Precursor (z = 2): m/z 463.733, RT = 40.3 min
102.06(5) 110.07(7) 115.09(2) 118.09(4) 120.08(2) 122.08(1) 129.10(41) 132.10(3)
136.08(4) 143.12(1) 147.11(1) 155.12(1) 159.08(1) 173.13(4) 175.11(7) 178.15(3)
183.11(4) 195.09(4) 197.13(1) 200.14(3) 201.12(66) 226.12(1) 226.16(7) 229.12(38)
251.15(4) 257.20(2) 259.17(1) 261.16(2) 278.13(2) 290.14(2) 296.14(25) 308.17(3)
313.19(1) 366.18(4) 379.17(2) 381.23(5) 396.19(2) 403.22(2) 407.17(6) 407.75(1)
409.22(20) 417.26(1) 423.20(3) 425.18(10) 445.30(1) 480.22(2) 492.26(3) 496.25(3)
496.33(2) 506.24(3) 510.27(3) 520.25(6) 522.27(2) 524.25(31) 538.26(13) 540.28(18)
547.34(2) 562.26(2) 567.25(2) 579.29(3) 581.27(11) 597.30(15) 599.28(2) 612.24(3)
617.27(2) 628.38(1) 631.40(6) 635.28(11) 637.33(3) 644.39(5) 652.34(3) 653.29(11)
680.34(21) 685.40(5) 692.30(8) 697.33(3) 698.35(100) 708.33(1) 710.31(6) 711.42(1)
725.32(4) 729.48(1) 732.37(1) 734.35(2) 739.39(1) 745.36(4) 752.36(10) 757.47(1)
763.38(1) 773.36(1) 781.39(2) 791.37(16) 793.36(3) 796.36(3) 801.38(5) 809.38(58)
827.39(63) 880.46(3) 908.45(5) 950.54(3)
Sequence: VETGHLDGV, 99%
Modified residues: none
Elemental formula: C39H63N11O15
Matched intensity: 69%
Bond coverage: 8 of 8
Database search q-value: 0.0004
Precursor neutral mass: 925.451 Da
Identified fragments: {"698.35": "y_7", "201.12": "a_2", "827.39": "y_8", "809.38": "b_8", "229.12": "b_2", "524.25": "b_5", "296.14": "internal TGH", "680.34": "y_7-H2O", "409.22": "internal TGHL", "540.28": "y_5", "791.37": "b_8-H2O", "597.30": "y_6", "425.18": "internal ETGH", "752.36": "b_7", "110.07": "imm H", "175.11": "y_2", "102.06": "imm E", "251.15": "internal HL", "118.09": "y_1", "195.09": "internal GH", "366.18": "internal HLD", "308.17": "internal GHL", "506.24": "b_5-H2O", "423.20": "internal GHLD", "579.29": "y_6-H2O", "637.33": "b_6", "496.25": "a_5", "278.13": "internal TGH-H2O", "403.22": "y_4", "781.39": "a_8", "522.27": "y_5-H2O", "734.35": "b_7-H2O", "396.19": "b_8-H2O 2+", "290.14": "y_3", "159.08": "internal TG"}

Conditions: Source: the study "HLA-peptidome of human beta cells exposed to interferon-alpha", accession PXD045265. Biological source: Homo sapiens. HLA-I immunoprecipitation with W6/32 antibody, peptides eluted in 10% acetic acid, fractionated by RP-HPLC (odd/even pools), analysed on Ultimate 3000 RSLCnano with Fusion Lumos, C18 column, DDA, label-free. Sample conditions: strain: ECN90 beta-cell line; material: pancreatic beta cells; treatment: interferon-alpha; fraction: even HPLC fractions pool. The experiment did not involve protease digestion of the sample.